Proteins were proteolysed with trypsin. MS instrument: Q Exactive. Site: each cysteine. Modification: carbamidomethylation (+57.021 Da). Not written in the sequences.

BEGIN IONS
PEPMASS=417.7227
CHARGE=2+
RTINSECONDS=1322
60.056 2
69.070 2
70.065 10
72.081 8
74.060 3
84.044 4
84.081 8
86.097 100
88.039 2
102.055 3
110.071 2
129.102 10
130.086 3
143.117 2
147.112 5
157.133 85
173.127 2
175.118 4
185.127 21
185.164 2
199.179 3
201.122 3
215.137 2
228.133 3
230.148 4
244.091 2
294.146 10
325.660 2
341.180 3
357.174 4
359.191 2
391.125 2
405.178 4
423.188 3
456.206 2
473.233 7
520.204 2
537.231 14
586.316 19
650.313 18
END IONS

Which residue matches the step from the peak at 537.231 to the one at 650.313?
The gap is 113.082, which matches leucine or isoleucine (L/I), residue mass 113.084.

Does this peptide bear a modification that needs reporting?
Yes, it bears oxidation on M6.

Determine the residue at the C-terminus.
Lysine, written K.

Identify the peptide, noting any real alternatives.
AIINEM(+15.99)K (99%)

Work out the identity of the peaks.
y_1+ at 147.11 | y_2+ at 294.15 | y_3+ at 423.19 | y_4+ at 537.23 | y_5+ at 650.31 | y_5++ at 325.66 | b_2+ at 185.13 | y_1-H2O+ at 129.10 | y_1-NH3+ at 130.09 | y_2-CH4SO+ at 230.15 | y_3-CH4SO+ at 359.19 | y_3-H2O+ at 405.18 | y_4-CH4SO+ at 473.23 | y_4-NH3+ at 520.20 | y_5-CH4SO+ at 586.32 | a_2+ at 157.13 | IN internal at 228.13 | NE internal at 244.09 | INE internal at 357.17 | NEM(+15.99) internal at 391.13 | immonium E-H2O at 84.04 | immonium K-NH3 at 84.08 | immonium L/I at 86.10 | immonium E at 102.06

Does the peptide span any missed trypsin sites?
Count: 0.